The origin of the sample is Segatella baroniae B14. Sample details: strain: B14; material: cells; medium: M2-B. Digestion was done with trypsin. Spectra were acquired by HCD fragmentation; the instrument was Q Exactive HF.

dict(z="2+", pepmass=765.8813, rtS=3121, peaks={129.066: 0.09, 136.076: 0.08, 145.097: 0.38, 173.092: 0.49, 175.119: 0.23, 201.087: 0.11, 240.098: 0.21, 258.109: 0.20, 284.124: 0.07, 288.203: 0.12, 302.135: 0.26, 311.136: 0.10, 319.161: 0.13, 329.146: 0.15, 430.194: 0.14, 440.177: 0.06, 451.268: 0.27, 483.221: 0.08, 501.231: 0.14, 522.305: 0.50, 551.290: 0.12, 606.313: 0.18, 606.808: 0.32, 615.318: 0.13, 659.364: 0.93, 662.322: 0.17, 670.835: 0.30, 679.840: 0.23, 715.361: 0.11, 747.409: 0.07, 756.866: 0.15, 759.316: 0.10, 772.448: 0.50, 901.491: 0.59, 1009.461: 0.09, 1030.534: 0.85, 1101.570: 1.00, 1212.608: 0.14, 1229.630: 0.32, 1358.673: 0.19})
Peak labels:
175.12 y1
288.20 y2
451.27 y3
522.31 y4
659.36 y5
772.45 y6
901.49 y7
1030.53 y8
1101.57 y9
551.29 y9²⁺
1229.63 y10
615.32 y10²⁺
1358.67 y11
679.84 y11²⁺
715.36 y12²⁺
173.09 b2
302.14 b3
430.19 b4
501.23 b5
759.32 b7
1009.46 b9
1212.61 y10-NH3
606.31 y10-H2O²⁺
606.81 y10-NH3²⁺
670.84 y11-H2O²⁺
284.12 b3-H2O
483.22 b5-H2O
145.10 a2
201.09 internal AE
240.10 internal EQ-H2O
258.11 internal EQ
311.14 internal AEQ-H2O
329.15 internal AEQ
136.08 immonium Y
Best hit: TAEQAEEIHAYIR, firm
Error: +0.4 ppm
Explained intensity: 93%
Source protein: Triosephosphate isomerase (tpiA_2, D8DVS6)
Residues whose order the peaks leave open: none